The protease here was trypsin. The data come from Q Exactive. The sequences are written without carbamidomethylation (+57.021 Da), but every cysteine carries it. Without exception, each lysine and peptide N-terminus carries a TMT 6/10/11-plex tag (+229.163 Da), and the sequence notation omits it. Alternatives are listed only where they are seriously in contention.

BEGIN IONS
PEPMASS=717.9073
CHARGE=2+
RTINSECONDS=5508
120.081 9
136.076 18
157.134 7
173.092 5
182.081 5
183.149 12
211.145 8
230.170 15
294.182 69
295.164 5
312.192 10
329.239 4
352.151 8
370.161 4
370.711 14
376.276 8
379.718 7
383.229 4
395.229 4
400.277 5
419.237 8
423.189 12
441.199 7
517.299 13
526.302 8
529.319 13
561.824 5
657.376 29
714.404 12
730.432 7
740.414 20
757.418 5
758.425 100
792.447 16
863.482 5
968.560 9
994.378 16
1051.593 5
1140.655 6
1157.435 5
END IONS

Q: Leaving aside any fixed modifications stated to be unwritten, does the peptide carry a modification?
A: Negative.

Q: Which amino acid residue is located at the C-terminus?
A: Tyrosine [Y].

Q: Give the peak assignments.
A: y1 +Y at 182.081, y2 +L at 295.164, b1 +V at 329.239, b2 +A at 400.277, b3 +E at 529.319, b4 +Q at 657.376, b5 +T at 758.425, b7 +PL at 968.560, b9 +TA at 1140.655, b5-18 at 740.414, b8-18 at 1051.593, a5 at 730.432, int TA at 173.092, int PL-28 at 183.149, int PL at 211.145, int TPL-18 at 294.182, int TPL at 312.192, int PLTA at 383.229, immonium Y at 136.076, tag ion at 230.170

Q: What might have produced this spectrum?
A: VAEQTPLTALY
Posterior probability: 0.99

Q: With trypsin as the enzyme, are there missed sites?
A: No missed cleavages.

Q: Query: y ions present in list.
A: y1 and y2.

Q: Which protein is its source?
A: Aldehyde dehydrogenase, mitochondrial (Aldh2, P47738), residues 212 to 222.